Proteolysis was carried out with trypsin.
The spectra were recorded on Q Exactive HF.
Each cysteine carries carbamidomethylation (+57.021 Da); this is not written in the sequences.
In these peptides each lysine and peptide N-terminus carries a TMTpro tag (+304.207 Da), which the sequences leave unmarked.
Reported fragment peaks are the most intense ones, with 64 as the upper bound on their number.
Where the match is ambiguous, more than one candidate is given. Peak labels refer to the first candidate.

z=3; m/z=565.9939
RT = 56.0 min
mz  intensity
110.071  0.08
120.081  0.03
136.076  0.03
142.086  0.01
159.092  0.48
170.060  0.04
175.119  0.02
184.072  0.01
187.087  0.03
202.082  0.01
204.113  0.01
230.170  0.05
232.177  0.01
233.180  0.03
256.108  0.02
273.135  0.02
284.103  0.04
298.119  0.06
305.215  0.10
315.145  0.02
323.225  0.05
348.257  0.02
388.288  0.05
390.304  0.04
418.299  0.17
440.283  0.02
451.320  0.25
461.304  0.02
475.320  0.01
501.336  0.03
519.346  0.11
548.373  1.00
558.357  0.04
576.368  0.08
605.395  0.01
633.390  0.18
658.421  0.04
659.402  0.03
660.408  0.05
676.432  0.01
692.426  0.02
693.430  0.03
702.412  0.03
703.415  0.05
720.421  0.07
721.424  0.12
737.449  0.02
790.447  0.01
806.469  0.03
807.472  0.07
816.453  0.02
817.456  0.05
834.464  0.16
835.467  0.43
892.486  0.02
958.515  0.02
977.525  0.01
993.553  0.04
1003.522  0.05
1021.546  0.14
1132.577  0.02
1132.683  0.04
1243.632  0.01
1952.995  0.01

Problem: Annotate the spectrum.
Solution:
mz,ion
451.320,y1 +K
548.373,y2 +P
676.432,y3 +Q
418.299,b1 +L
519.346,b2 +T
576.368,b3 +G
633.390,b4 +G
720.421,b5 +S
834.464,b6 +N
658.421,y3-H2O
659.402,y3-NH3
501.336,b2-H2O
558.357,b3-H2O
702.412,b5-H2O
816.453,b6-H2O
1003.522,b7-NH3
390.304,a1
605.395,a4
692.426,a5
806.469,a6
184.072,internal-SN-H2O
202.082,internal-SN
315.145,internal-WQ
159.092,immonium W
305.215,cleaved tag

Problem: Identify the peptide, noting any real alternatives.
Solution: LTGGSNWQPK, probability 99%

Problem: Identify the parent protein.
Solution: Phosphatidylinositol-binding clathrin assembly protein (Picalm, O55012), residues 560 to 569.